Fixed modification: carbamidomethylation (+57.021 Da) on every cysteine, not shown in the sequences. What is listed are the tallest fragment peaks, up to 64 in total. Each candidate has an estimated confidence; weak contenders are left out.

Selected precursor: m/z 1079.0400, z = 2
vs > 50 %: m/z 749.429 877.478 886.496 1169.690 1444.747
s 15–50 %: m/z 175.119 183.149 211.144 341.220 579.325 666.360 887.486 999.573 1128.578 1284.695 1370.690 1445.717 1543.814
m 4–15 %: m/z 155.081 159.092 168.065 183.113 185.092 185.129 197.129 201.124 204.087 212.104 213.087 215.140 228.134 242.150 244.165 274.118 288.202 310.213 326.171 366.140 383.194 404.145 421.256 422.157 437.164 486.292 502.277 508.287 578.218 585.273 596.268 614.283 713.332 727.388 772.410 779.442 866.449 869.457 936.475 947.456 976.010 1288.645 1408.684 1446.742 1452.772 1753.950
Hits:
1. GDSGSPLVCN(deam)GLIHGIASFVR - secure
Modified residues: deamidation on N10 | Theoretical neutral mass: 2156.0684 Da | Precursor error: -1.4 ppm | Cleavages seen: 12 of 20 | Organism: Homo sapiens | Measured neutral mass: 2156.065 Da | Stretches of unproven order: G1-S5, P6-L7, G11-L12, G15-I16, F19-V20
Ion assignments: [(175.119, "y(1) +R"), (421.256, "y(3) +FV"), (508.287, "y(4) +S"), (579.325, "y(5) +A"), (749.429, "y(7) +GI"), (886.496, "y(8) +H"), (999.573, "y(9) +I"), (1169.690, "y(11) +GL"), (1284.695, "y(12) +N(deam)"), (1444.747, "y(13) +C"), (1543.814, "y(14) +V"), (772.410, "y(14)(2+)"), (1753.950, "y(16) +PL"), (877.478, "y(16)(2+)"), (404.145, "b(5)"), (614.283, "b(7) +PL"), (869.457, "y(8)-NH3"), (596.268, "b(7)-H2O"), (183.149, "internal PL-CO"), (185.092, "internal SP"), (185.129, "internal IA"), (211.144, "internal PL"), (242.150, "internal GIA"), (310.213, "internal PLV"), (585.273, "internal PLVCN(deam)")]

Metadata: This one is from Homo sapiens. Conditions of this sample: material: colon mucosa biopsy (sigmoid); clinical group: ulcerative colitis (non-inflamed tissue); method: nanoLC C18, Q Exactive Plus, positive DDA, label-free. Peptides were fragmented with HCD.